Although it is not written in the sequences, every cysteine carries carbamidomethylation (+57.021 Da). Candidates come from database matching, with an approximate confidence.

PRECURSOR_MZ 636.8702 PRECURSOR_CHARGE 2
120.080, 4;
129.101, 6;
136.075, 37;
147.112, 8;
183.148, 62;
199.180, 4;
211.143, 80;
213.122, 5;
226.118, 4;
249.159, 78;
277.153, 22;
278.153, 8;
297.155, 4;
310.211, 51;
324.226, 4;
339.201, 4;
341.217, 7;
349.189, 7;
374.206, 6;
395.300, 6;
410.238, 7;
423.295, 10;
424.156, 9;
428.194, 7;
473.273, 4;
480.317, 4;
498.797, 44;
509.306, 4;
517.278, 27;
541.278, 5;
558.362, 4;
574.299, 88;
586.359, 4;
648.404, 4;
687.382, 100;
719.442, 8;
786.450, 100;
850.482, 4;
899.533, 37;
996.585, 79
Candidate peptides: {"YLPLVLGPAAMK": "99%"}
PTMs: none
Molecular formula: C61H101N13O14S
Calculated monoisotopic mass: 1271.7312 Da
Precursor mass error: -4.2 ppm
Bond coverage: 9 of 11
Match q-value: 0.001
Source protein: Myeloperoxidase (Mpo, P11247)
Location: 436-447
Neutral mass: 1271.726 Da
Specificity: one end was not made by the enzyme
Order taken from the database: Y1-L2, P8-A9
What each peak is: 129.101 (y1-H2O) | 136.075 (Imm-Y) | 147.112 (y1) | 183.148 (int(LP-CO)) | 211.143 (int(LP)) | 226.118 (int(GPA)) | 249.159 (a2) | 277.153 (b2) | 278.153 (y2) | 297.155 (int(GPAA)) | 310.211 (int(PLV)) | 324.226 (int(LPL)) | 339.201 (int(LGPA)) | 349.189 (y3) | 374.206 (b3) | 423.295 (int(LPLV)) | 480.317 (int(PLVLG)) | 498.797 (y10^2+) | 517.278 (y5) | 558.362 (a5) | 574.299 (y6) | 586.359 (b5) | 687.382 (y7) | 786.450 (y8) | 899.533 (y9) | 996.585 (y10)

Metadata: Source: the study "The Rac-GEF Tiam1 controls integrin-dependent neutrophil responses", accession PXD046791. The sample was sourced from Mus musculus. The sample: material: neutrophils; treatment: fMLP; bait GST-Rac1-G15A; extract: GST-Rac1-G15A pull-down, high-pH reversed-phase fractions. Enzymatic digestion was performed using trypsin. Instrument: Orbitrap Fusion Lumos, HCD.